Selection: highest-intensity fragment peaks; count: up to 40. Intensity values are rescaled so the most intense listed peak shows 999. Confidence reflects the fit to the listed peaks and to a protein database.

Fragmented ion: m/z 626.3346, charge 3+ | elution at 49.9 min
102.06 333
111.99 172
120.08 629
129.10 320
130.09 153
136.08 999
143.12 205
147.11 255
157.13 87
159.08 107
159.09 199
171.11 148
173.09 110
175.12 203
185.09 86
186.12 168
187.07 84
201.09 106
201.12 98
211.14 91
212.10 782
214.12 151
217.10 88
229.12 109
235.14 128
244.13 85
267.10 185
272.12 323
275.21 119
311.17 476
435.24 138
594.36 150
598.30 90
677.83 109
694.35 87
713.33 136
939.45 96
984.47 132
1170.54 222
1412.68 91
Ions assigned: y1 +K 147.11 | y2 +K 275.21 | y3 +C[Carbamidomethyl] 435.24 | y4 +Y 598.30 | y5 +D 713.33 | y8 +TGL 984.47 | y10 +GE 1170.54 | y12++ +AL 677.83 | b2 +LP 211.14 | b6 594.36 | y1-H2O 129.10 | y1-NH3 130.09 | internal PNV 311.17 | immonium E 102.06 | immonium Y 136.08
First choice: LPNVVALGETGLDYC[Carbamidomethyl]KK
Probability correct: 99%
Other contenders: none in contention
Molecular formula: C83H137N21O26S
Monoisotopic mass: 1875.9764 Da
Explained intensity: 45%
Bond coverage: 10 of 16

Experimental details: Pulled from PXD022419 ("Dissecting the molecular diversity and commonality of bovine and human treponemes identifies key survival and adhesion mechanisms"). Sample conditions: organism: Treponema pedis; material: cell pellet. Proteolysis was carried out with trypsin. The instrument was Q Exactive.